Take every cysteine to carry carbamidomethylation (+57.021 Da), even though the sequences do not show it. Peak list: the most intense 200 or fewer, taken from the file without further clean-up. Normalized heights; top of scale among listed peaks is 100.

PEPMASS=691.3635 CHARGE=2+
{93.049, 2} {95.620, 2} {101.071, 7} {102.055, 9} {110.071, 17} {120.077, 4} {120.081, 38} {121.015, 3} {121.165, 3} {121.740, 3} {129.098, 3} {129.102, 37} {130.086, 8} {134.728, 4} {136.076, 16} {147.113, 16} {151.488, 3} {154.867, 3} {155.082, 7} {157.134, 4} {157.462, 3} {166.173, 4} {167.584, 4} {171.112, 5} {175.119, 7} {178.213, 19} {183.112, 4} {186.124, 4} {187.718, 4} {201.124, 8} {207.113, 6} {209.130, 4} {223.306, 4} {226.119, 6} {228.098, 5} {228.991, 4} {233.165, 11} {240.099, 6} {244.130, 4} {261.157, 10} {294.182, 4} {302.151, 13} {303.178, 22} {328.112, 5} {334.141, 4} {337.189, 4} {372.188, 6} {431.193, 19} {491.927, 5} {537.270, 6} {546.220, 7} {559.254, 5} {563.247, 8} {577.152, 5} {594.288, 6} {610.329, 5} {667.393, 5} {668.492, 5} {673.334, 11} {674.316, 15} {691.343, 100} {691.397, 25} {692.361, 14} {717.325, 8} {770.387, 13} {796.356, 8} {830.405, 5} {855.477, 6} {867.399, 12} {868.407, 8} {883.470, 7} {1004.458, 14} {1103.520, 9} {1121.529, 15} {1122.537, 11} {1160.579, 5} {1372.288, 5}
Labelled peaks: none made
First choice: no reliable match
Observed mass: 1380.712 Da

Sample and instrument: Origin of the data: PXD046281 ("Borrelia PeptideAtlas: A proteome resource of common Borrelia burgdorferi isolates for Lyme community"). The sample originates from Borreliella burgdorferi. Recorded for this sample: run type: fraction series; strain: B31-5A4; extract: total proteome, high pH reversed-phase fractionation; fraction: fraction 9.